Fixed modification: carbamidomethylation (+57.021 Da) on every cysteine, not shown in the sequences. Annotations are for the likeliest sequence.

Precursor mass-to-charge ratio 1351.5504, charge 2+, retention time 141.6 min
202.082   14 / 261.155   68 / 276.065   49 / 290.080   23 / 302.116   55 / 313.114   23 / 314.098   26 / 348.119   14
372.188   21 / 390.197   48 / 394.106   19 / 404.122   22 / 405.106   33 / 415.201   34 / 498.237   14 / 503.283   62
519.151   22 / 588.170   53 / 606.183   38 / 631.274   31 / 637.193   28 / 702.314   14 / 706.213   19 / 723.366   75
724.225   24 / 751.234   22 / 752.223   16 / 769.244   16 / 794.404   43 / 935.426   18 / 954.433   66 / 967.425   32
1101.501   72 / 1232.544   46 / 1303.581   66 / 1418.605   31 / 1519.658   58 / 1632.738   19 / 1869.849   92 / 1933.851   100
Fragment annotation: 1933.851 [y18], 1869.849 [y18-CH4SO], 723.366 [y7], 1101.501 [y10], 261.155 [y3], 954.433 [y9], 1303.581 [y12], 503.283 [y5], 1519.658 [y14], 302.116 [internal PGM(ox)], 588.170 [b5-H2O], 276.065 [b2], 390.197 [y4], 1232.544 [y11], 794.404 [y8], 606.183 [b5], 415.201 [internal PGM(ox)I], 405.106 [b3], 967.425 [y18++], 631.274 [internal PGM(ox)ITD], 1418.605 [y13], 290.080 [internal CE], 519.151 [b4], 404.122 [internal CEN], 751.234 [b6-H2O], 372.188 [y4-H2O], 1632.738 [y15], 935.426 [y18-CH4SO++], 752.223 [b6-NH3], 769.244 [b6], 202.082 [internal NS]
Candidates, best first:
  DCENSYPGM(ox)ITDAMFCAGYLEGGK	near certain, 98%
PTMs: oxidation on M9
Calculated mass: 2701.0805 Da
Share of listed intensity explained: 88%
Cleavages seen: 17 of 23
Neutral mass: 2701.086 Da
Order not shown by the fragments: D1-C2, P7-M9, G18-Y19, G22-K24

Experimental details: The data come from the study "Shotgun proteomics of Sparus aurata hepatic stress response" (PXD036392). The sample was prepared from Sparus aurata. Sample conditions: material: liver; trial: net handling; time: 45 days. Cleaved with trypsin. Data acquired on Q Exactive.